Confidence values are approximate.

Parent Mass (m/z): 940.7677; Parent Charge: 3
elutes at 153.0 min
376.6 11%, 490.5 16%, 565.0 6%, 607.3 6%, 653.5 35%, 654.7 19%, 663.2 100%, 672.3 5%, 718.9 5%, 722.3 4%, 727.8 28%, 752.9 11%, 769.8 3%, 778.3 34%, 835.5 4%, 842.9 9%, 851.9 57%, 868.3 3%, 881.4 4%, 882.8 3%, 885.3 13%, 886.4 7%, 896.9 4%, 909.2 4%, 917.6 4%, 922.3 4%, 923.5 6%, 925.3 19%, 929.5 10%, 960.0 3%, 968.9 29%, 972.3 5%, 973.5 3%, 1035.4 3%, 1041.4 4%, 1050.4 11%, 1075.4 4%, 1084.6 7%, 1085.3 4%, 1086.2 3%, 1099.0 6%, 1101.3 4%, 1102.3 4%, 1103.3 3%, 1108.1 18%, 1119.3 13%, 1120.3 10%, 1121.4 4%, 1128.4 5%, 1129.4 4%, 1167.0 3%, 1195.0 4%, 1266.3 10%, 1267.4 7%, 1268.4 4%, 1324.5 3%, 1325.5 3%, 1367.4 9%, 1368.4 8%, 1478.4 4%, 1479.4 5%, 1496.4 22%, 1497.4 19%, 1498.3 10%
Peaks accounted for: y_2 (490.5), y_3 (653.5), y_4++ (376.6), y_5 (881.4), y_7 (1128.4), y_9 (1324.5), y_9++ (663.2), y_10++ (727.8), y_11++ (778.3), y_12++ (851.9), y_13++ (925.3), y_14++ (968.9), y_15++ (1050.4), b_5 (607.3), b_6 (722.3), b_7 (885.3), b_8 (972.3), b_9 (1119.3), b_10 (1266.3), b_11 (1367.4), b_12 (1496.4), b_18++ (1084.6), b_7-NH3 (868.3), b_18-H2O++ (1075.4), y_3 isotope (654.7), b_7 isotope (886.4), b_9 isotope (1120.3), y_7 isotope (1129.4), b_10 isotope (1267.4), y_9 isotope (1325.5), b_11 isotope (1368.4), b_12 isotope (1497.4)
ID: YETNVDYSFFTEPVSC[+57.0215]EVYNK[+229.1629] (prob. 0.99)
Mods: carbamidomethylation on C16 and a TMT 6/10/11-plex tag on K21
Chemical formula: C125[13C]4H183N26[15N]O42S
Bonds covered: 13 of 20
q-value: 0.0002
From protein: Kin of IRRE-like protein 1 (Kirrel1, Q80W68)
Species: Mus musculus
Neutral mass: 2819.281 Da
Residues the ladder does not order: Y1-V5, P13-V14, S15-C16, N20-K21

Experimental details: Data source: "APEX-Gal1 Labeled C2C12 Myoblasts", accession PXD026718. The sample derives from Mus musculus. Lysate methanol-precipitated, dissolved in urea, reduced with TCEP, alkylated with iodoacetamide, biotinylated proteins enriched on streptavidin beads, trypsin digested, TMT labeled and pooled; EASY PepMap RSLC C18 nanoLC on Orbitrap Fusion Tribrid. Sample conditions: strain: C2C12; material: myoblast cells; treatment: APEX-galectin-1 proximity labeling; extract: streptavidin enrichment of biotinylated proteins. Cleaved with trypsin. Mass spectrometer: Orbitrap Fusion. Fragmentation method: CID. Fragment m/z values are accurate only to about 0.5.